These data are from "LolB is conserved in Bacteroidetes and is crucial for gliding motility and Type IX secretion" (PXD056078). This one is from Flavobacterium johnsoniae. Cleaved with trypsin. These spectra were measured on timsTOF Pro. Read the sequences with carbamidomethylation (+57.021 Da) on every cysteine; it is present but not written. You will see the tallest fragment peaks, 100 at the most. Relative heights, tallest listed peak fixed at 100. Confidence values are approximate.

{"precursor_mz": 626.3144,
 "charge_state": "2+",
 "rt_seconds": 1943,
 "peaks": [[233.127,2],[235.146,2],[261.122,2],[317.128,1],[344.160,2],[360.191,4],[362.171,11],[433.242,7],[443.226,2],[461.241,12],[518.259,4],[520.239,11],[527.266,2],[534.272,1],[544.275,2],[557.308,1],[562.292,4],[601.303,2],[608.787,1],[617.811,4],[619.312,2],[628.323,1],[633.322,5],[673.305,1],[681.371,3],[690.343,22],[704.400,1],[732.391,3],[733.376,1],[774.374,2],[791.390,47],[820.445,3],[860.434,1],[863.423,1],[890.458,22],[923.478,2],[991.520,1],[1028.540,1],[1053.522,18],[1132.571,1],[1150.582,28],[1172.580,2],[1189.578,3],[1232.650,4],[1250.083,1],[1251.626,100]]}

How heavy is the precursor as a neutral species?
From (m/z − 1.00728) × 2 we get 1250.614 Da.

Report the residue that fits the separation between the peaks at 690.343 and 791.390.
The gap is 101.047, which matches threonine (T), residue mass 101.048.

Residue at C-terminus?
Arginine (R).

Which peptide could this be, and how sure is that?
TPYVTGISEER - secure

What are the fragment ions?
233.13 int. PY-CO | 261.12 int. PY | 344.16 b3-H2O | 360.19 int. PYV | 362.17 b3 | 443.23 b4-H2O | 461.24 b4 | 518.26 y9-H2O++ | 520.24 y4 | 527.27 y9++ | 544.28 b5-H2O | 562.29 b5 | 601.30 b6-H2O | 617.81 parent-NH3++ | 619.31 b6 | 633.32 y5 | 690.34 y6 | 704.40 a7 | 732.39 b7 | 774.37 y7-NH3 | 791.39 y7 | 890.46 y8 | 1053.52 y9 | 1132.57 y10-H2O | 1150.58 y10 | 1251.63 parent